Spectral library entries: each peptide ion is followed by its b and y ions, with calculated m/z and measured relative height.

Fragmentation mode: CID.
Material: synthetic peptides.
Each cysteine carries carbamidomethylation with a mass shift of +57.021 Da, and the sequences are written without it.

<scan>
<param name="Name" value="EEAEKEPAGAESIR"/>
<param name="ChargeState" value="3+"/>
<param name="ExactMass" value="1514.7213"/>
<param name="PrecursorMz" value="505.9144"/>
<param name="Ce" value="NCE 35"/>
<mzs>175.119 252.642 259.092 288.161 288.203 294.137 316.672 330.130 352.190 375.235 400.717 407.185 459.172 465.238 471.214 504.278 506.733 529.285 571.254 575.315 593.807 629.325 632.336 671.312 703.373 716.310 800.426 813.362 884.400 929.469 941.421 1012.458</mzs>
<intensities>93 59 44 251 251 19 633 3 10 554 336 7 17 43 19 48 1 712 15 176 225 452 999 6 82 15 29 3 13 2 6 1</intensities>
<ann>"y1" "y4++" "b2" "y5++" "y2" "b5++" "y6++" "b3" "y7++" "y3" "y8++" "b7++" "b4" "y9++" "b9++" "y4" "b10++" "y10++" "b11++" "y5" "y11++" "y12++" "y6" "b13++" "y7" "b6" "y8" "b7" "b8" "y9" "b9" "b10"</ann>
</scan>

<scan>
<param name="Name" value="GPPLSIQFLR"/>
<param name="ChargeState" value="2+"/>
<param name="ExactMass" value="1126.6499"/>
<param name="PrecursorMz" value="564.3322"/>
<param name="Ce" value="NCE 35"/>
<mzs>155.081 175.119 252.134 288.203 365.218 382.227 435.271 452.250 487.295 535.821 676.414 693.393 763.446 840.461 876.530 953.545 973.583</mzs>
<intensities>1 53 87 77 200 1 218 152 370 45 292 98 596 65 155 110 999</intensities>
<ann>"b2" "y1" "b3" "y2" "b4" "y6++" "y3" "b5" "y8++" "y9++" "y5" "b7" "y6" "b8" "y7" "b9" "y8"</ann>
</scan>

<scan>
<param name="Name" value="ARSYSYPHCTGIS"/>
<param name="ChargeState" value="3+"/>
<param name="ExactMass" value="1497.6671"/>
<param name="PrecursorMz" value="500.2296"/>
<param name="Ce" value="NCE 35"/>
<mzs>219.134 228.146 276.155 283.140 315.178 337.650 364.672 377.203 386.176 413.198 467.708 481.728 511.224 537.234 565.273 592.756 612.267 636.272 640.777 697.320 714.322 728.336 771.345 825.389 962.448 1021.441</mzs>
<intensities>8 5 5 3 7 3 8 10 22 11 20 137 1 2 9 4 24 26 149 999 7 7 12 1 1 1</intensities>
<ann>"y2" "b2" "y3" "b5++" "b3" "y6++" "b6++" "y4" "y7++" "b7++" "y8++" "b8++" "y9++" "y5" "b5" "y10++" "b10++" "y11++" "b11++" "b12++" "y12++" "b6" "y7" "b7" "b8" "y9"</ann>
</scan>

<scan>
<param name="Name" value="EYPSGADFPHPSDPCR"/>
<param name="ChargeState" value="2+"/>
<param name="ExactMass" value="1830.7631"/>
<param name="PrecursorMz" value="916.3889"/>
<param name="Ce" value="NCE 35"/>
<mzs>293.113 335.150 390.166 432.202 477.198 483.217 534.219 547.229 551.235 556.751 599.762 605.257 614.264 634.261 643.278 649.783 678.294 720.284 721.810 731.314 770.336 851.868 867.352 868.373 964.405 965.426 1101.464 1112.494 1198.516 1227.521 1285.548 1298.558 1355.580 1400.575 1442.612 1539.665 1657.659 1702.728</mzs>
<intensities>7 1 7 999 6 4 17 30 6 56 14 18 24 44 3 23 31 65 2 691 834 270 113 103 27 469 305 456 116 88 31 19 30 748 36 44 25 4</intensities>
<ann>"b2" "y2" "b3" "y3" "b4" "y8++" "b5" "y4" "b10++" "y9++" "b11++" "b6" "y10++" "y5" "b12++" "y11++" "y12++" "b7" "y13++" "y6" "y14++" "y15++" "b8" "y7" "b9" "y8" "b10" "y9" "b11" "y10" "b12" "y11" "y12" "b13" "y13" "y14" "b15" "y15"</ann>
</scan>

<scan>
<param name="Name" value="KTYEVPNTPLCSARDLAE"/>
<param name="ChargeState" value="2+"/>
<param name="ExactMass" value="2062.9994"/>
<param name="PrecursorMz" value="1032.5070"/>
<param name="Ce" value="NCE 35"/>
<mzs>332.182 393.213 447.209 522.256 566.277 572.306 603.310 616.801 621.324 652.321 673.822 674.347 718.377 722.348 731.356 761.379 771.883 809.406 832.420 836.404 866.920 917.936 921.409 923.462 933.468 958.980 968.459 1034.494 1131.546 1143.604 1232.594 1303.635 1346.637 1390.667 1443.690 1461.704 1542.758 1617.805 1671.801 1732.832 1834.864 1845.916 1935.912</mzs>
<intensities>3 5 4 17 1 1 73 3 159 1 2 14 9 29 2 35 23 14 12 6 74 14 36 73 45 96 44 2 213 15 51 13 32 6 999 7 93 2 28 1 21 1 11</intensities>
<ann>"y3" "b3" "y4" "b4" "y10++" "b10++" "y5" "y11++" "b5" "b11++" "y12++" "y6" "b6" "y13++" "b13++" "y7" "y14++" "b14++" "b7" "y15++" "b15++" "y16++" "y8" "b16++" "b8" "b17++" "y17++" "y9" "y10" "b10" "y11" "b11" "y12" "b12" "y13" "b13" "y14" "b14" "y15" "b15" "y16" "b16" "y17"</ann>
</scan>

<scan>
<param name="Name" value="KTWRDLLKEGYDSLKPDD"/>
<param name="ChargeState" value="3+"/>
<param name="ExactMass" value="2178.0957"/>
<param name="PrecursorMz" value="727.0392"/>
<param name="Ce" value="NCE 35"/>
<mzs>230.150 249.072 294.155 344.182 346.124 395.185 400.724 416.229 457.266 474.219 476.717 505.227 521.314 572.330 585.835 587.304 614.346 633.796 674.336 687.357 690.338 695.878 746.880 753.391 789.362 796.907 800.441 804.394 853.449 882.444 913.525 917.497 952.426 975.484 1009.447 1023.536 1026.008 1041.620 1138.490 1170.663 1227.684 1266.585 1379.669 1390.748 1505.775 1592.807 1607.780 1705.891</mzs>
<intensities>2 15 1 8 279 4 10 6 35 62 10 4 134 37 141 41 84 55 126 109 40 171 27 214 90 64 25 11 314 6 149 999 37 46 107 25 49 57 62 17 6 10 1 3 5 2 1 1</intensities>
<ann>"b2" "y2" "y5++" "b5++" "y3" "y7++" "b6++" "b3" "b7++" "y4" "y8++" "y9++" "b8++" "b4" "b9++" "y5" "b10++" "y11++" "y6" "b5" "y12++" "b11++" "y13++" "b12++" "y7" "b13++" "b6" "y14++" "b14++" "y15++" "b7" "b15++" "y8" "y16++" "y9" "b17++" "y17++" "b8" "y10" "b9" "b10" "y11" "y12" "b11" "b12" "b13" "y14" "b14"</ann>
</scan>

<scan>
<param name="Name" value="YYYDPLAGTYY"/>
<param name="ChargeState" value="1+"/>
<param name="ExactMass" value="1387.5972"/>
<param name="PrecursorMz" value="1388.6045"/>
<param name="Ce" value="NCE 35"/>
<mzs>446.192 490.197 503.214 574.251 605.224 687.335 702.277 784.388 815.361 886.398 899.415 943.420 1044.467 1062.478 1207.531 1225.541</mzs>
<intensities>45 41 28 104 121 29 103 999 417 834 145 412 807 76 535 56</intensities>
<ann>"y3" "b3" "y4" "y5" "b4" "y6" "b5" "y7" "b6" "b7" "y8" "b8" "b9" "y9" "b10" "y10"</ann>
</scan>

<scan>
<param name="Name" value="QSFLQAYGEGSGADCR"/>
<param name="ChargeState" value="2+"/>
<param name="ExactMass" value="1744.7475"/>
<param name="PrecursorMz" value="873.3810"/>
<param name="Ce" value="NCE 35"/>
<mzs>335.150 363.166 450.177 476.250 521.214 536.212 578.235 604.309 635.759 665.267 675.346 692.302 722.289 765.836 809.352 838.409 851.331 895.431 908.353 1024.473 1071.416 1081.495 1142.453 1168.527 1225.548 1270.512 1296.585 1383.596 1411.612 1530.664 1571.643</mzs>
<intensities>224 48 100 62 34 5 244 77 38 124 93 87 606 78 40 169 203 28 999 132 618 40 651 73 12 231 50 87 105 36 29</intensities>
<ann>"y2" "b3" "y3" "b4" "y4" "y10++" "y5" "b5" "y12++" "y6" "b6" "y13++" "y7" "y14++" "y15++" "b7" "y8" "b8" "y9" "b9" "y10" "b10" "y11" "b11" "b12" "y12" "b13" "y13" "b14" "y14" "b15"</ann>
</scan>

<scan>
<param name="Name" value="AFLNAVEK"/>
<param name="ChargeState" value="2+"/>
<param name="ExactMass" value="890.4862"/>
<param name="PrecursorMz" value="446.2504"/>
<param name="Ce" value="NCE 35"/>
<mzs>147.113 219.113 276.155 332.197 337.198 375.224 410.732 517.277 560.304 616.345 673.388 745.388 820.456</mzs>
<intensities>18 351 37 97 31 31 75 15 235 22 999 34 16</intensities>
<ann>"y1" "b2" "y2" "b3" "y6++" "y3" "y7++" "b5" "y5" "b6" "y6" "b7" "y7"</ann>
</scan>

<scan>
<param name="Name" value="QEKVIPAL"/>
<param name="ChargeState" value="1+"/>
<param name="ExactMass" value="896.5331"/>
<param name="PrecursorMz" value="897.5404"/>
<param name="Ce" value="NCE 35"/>
<mzs>258.108 300.192 386.203 413.276 485.272 512.344 598.356 640.439 695.409 766.446 769.482</mzs>
<intensities>8 12 23 38 110 1 999 79 27 107 11</intensities>
<ann>"b2" "y3" "b3" "y4" "b4" "y5" "b5" "y6" "b6" "b7" "y7"</ann>
</scan>

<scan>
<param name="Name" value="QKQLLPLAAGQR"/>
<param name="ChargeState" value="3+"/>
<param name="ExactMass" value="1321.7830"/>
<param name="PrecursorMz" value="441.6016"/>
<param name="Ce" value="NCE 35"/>
<mzs>129.084 152.092 175.119 216.122 249.655 251.640 257.161 303.178 306.197 308.182 354.724 356.709 360.199 385.219 411.266 413.251 431.236 446.784 482.303 498.303 502.273 510.814 533.822 574.843 611.388 615.357 708.440 712.410 821.524 825.494 892.561 963.599</mzs>
<intensities>8 1 12 12 6 23 1 15 219 3 45 999 290 13 213 50 275 7 215 27 272 14 8 7 245 48 6 274 9 2 1 1</intensities>
<ann>"b2++" "y2++" "y1" "y4++" "b4++" "y5++" "b2" "y2" "b5++" "y6++" "b6++" "y7++" "y3" "b3" "b7++" "y8++" "y4" "b8++" "b9++" "b4" "y5" "b10++" "y10++" "b11++" "b5" "y6" "b6" "y7" "b7" "y8" "b8" "b9"</ann>
</scan>

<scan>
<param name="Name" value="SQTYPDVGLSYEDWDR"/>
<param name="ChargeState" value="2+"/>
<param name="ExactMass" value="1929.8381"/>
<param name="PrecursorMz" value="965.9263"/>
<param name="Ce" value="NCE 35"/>
<mzs>290.146 317.146 476.225 480.209 542.241 577.262 591.252 620.286 677.799 692.289 720.295 726.326 791.357 807.857 848.378 858.381 883.358 922.410 970.390 1048.495 1083.474 1140.496 1211.558 1239.564 1340.600 1354.591 1451.644 1455.627 1614.707 1641.707 1715.755 1756.734</mzs>
<intensities>5 28 51 55 3 6 52 1 2 21 56 198 94 172 12 131 73 11 15 22 53 442 17 88 19 30 999 34 55 9 41 14</intensities>
<ann>"y2" "b3" "y3" "b4" "y8++" "b5" "y4" "y10++" "y11++" "b6" "y5" "y12++" "b7" "y13++" "b8" "y14++" "y6" "y15++" "y7" "b10" "y8" "y9" "b11" "y10" "b12" "y11" "y12" "b13" "y13" "b14" "y14" "b15"</ann>
</scan>